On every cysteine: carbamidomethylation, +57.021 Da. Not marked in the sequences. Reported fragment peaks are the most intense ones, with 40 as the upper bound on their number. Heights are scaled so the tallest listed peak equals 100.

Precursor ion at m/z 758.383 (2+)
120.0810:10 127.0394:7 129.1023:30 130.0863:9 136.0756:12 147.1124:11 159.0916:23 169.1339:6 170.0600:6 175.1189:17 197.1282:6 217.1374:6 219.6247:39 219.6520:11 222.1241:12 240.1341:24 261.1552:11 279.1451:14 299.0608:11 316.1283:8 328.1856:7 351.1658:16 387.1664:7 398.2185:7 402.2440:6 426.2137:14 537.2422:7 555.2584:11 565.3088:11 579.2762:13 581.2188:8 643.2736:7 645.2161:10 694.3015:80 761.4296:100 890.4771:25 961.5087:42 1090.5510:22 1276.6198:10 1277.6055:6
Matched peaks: 175.1189 (y1 +R) | 402.2440 (y3 +VQ) | 565.3088 (y4 +Y) | 761.4296 (y6 +PV) | 890.4771 (y7 +E) | 961.5087 (y8 +A) | 1090.5510 (y9 +E) | 1276.6198 (y10 +W) | 240.1341 (b2 +[-17.0265]-QK) | 426.2137 (b3 +W) | 555.2584 (b4 +E) | 222.1241 (b2-H2O) | 537.2422 (b4-H2O) | 398.2185 (a3) | 169.1339 (internal PV-CO) | 197.1282 (internal PV) | 316.1283 (internal WE) | 387.1664 (internal WEA) | 136.0756 (immonium Y) | 159.0916 (immonium W)
Suggested sequence: [-17.0265]-QKWEAEPVYVQR (prob. 0.99)
Mods: cyclisation to pyroglutamate on the N-terminus | Theoretical neutral mass: 1514.7518 Da | Backbone bonds with an ion: 8 of 11 | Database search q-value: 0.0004

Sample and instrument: The protease here was trypsin. Fragmentation was carried out by HCD, with Q Exactive HF as the instrument.